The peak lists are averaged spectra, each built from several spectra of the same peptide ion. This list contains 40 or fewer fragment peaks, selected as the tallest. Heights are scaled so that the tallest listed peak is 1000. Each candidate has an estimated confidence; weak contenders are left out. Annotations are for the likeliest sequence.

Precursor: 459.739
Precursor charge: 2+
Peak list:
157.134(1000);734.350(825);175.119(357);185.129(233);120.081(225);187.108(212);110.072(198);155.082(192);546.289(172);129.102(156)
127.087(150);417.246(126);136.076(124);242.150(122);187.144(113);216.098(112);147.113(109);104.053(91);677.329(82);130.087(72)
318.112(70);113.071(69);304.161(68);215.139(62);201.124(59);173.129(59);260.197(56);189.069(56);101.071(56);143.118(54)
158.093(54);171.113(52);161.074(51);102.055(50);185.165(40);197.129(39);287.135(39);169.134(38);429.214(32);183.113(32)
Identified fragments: a2 = 157.134, y6 = 734.350, y1 = 175.119, b2 = 185.129, y4 = 546.289, y3 = 417.246, b3 = 242.150, imm. M = 104.053, y5 = 677.329, internal-GME = 318.112, y2 = 304.161, internal-GM = 189.069, internal-LG-CO = 143.118, y1-NH3 = 158.093, internal-LG = 171.113, internal-GM-CO = 161.074, imm. E = 102.055, y2-NH3 = 287.135
Candidate: ALGMELER (0.99)
Monoisotopic mass: 917.4641 Da
Bonds covered: 6 of 7
Source protein: Medium/long-chain acyl-CoA thioesterase YigI (yigI, P0ADP2)
Location: 27-34
Taxon: Escherichia coli
Stretches of unproven order: A1-L2

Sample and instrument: Sample origin: Escherichia coli. Fragmentation | HCD.